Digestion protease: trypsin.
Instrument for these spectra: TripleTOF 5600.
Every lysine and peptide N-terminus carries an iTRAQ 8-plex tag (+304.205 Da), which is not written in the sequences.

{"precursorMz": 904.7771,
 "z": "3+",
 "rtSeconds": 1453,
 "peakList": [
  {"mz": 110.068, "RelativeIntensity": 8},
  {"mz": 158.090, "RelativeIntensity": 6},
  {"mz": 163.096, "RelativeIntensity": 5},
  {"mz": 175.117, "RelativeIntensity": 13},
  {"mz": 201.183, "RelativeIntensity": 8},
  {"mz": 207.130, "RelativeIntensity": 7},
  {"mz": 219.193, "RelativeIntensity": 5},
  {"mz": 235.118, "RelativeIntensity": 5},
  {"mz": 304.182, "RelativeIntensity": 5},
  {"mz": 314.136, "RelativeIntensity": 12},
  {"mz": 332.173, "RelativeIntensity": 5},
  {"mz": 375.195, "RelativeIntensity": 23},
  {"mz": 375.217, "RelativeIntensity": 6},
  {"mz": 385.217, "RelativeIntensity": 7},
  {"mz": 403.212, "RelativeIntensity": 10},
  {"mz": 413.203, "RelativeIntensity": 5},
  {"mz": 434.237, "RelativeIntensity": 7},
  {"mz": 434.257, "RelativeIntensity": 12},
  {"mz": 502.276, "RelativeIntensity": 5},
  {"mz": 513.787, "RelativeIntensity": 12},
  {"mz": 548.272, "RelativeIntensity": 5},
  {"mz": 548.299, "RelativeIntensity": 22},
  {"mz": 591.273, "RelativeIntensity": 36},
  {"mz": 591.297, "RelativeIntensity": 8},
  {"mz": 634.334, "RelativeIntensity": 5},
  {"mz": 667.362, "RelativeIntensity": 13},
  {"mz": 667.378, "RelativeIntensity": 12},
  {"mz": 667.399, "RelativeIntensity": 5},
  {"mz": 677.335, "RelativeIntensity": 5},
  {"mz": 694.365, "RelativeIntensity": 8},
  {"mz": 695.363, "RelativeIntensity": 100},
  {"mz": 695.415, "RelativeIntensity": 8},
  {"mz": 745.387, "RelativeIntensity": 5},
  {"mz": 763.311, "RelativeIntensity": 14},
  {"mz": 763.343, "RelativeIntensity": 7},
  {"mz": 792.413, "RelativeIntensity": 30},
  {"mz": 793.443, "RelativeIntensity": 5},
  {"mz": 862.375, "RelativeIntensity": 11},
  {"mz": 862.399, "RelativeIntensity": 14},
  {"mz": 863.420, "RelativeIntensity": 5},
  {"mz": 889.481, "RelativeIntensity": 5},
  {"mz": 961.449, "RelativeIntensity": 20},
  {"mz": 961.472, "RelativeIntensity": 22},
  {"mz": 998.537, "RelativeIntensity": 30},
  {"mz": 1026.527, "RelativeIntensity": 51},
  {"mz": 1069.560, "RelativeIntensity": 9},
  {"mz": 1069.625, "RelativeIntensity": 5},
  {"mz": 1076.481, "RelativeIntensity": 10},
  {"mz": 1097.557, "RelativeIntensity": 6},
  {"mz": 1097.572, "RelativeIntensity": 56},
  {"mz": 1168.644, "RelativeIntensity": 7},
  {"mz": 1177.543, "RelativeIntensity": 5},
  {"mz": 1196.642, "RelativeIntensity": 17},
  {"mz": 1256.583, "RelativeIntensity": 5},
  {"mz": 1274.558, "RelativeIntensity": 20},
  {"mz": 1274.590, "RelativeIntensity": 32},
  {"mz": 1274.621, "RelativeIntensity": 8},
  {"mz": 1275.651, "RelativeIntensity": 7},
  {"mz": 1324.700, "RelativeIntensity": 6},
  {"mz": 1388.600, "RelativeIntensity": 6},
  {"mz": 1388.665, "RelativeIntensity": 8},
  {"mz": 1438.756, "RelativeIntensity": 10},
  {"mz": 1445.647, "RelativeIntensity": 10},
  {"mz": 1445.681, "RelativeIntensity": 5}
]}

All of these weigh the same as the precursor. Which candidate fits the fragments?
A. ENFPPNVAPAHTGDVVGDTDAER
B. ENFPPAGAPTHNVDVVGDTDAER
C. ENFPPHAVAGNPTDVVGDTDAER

C

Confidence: very high, 99%
Explained peaks:
- y(1), 175.117
- y(3), 375.195
- y(5), 591.273
- y(7), 763.311
- y(8), 862.399
- y(9), 961.449
- y(10), 1076.481
- y(11), 1177.543
- y(12), 1274.590
- y(14), 1445.647
- b(1), 434.257
- b(2), 548.299
- b(3), 695.363
- b(4), 792.413
- b(5), 889.481
- b(6), 1026.527
- b(7), 1097.572
- b(8), 1196.642
- b(9)++, 634.334
- b(10), 1324.700
- b(11), 1438.756
- y(1)-NH3, 158.090
- y(12)-H2O, 1256.583
- a(3), 667.378
- a(6), 998.537
- a(8), 1168.644
- internal PH, 235.118
- internal PTD, 314.136
- internal PPH, 332.173
- internal PPHA, 403.212
- internal PTDV, 413.203
- internal PPHAV, 502.276
- H immonium, 110.068